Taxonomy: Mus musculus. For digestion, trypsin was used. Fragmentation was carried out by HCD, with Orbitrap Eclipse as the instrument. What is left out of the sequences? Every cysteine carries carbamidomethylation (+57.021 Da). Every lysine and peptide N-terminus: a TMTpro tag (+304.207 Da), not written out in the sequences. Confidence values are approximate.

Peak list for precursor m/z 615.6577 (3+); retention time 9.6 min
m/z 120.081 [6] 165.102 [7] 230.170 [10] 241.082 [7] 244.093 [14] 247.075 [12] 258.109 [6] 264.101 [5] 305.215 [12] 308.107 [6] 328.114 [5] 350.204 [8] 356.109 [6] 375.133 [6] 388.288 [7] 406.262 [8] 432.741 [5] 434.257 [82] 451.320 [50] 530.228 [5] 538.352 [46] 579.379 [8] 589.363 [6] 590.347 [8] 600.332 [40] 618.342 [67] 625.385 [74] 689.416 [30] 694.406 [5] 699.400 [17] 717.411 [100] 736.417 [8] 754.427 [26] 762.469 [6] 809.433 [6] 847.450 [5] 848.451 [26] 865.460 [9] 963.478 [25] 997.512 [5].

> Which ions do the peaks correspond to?
451.320 y1 | 538.352 y2 | 625.385 y3 | 754.427 y4 | 997.512 y6 | 434.257 b1 | 618.342 b3 | 717.411 b4 | 848.451 b5 | 963.478 b6 | 736.417 y4-H2O | 865.460 y5-NH3 | 432.741 y5-H2O²⁺ | 600.332 b3-H2O | 699.400 b4-H2O | 406.262 a1 | 590.347 a3 | 689.416 a4 | 244.093 DQ internal | 247.075 MD internal | 258.109 QE internal | 375.133 MDQ internal | 530.228 PSVMD internal | 305.215 tag ion

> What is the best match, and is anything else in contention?
EPSVMDQESSK (very high)

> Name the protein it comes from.
E3 ubiquitin-protein ligase Praja-2 (Pja2, Q80U04), residues 8 to 18.